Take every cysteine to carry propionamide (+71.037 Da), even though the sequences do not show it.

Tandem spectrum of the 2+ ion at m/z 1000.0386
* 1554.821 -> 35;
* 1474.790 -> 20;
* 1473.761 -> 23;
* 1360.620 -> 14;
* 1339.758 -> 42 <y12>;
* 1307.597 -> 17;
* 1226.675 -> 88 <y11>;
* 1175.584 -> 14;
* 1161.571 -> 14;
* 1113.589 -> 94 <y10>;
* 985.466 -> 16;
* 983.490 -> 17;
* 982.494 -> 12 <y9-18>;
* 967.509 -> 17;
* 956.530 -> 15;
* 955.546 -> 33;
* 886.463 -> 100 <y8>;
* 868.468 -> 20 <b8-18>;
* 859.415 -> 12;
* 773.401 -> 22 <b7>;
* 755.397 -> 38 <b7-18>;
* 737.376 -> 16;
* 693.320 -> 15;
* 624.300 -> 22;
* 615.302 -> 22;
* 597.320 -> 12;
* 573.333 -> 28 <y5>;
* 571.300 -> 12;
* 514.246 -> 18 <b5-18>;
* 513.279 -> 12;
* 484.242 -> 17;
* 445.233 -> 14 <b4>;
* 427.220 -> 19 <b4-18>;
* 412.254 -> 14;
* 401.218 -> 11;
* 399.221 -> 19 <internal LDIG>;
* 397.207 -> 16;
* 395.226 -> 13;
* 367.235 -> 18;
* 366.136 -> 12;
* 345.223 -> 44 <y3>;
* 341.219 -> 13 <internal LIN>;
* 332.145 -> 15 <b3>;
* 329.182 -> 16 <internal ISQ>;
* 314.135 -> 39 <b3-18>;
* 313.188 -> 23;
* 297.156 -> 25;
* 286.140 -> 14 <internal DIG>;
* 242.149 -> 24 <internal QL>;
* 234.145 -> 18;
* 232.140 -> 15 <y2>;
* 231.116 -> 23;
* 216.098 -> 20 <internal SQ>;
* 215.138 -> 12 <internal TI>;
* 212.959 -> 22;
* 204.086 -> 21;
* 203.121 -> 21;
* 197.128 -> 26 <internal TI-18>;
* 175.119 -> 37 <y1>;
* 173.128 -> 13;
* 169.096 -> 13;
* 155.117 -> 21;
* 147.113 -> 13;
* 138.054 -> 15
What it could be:
  ETTISQLLINPTDLDIGR	0.99
Mods: none | Elemental formula: C86H147N23O31 | Matched intensity: 54% | Bonds covered: 10 of 17 | From protein: Kin of IRRE-like protein 1 (KIRREL1, A0AAA9SHE6) | Organism: Bos taurus

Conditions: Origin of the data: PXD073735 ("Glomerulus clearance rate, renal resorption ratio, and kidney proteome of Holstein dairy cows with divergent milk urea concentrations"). The specimen is from Bos taurus. Sample details: strain: German Holstein; material: kidney cortex and medulla; medium: total mixed ration, 15% crude protein. Cleavage enzyme: trypsin. Mass spectrometer: Q Exactive HF.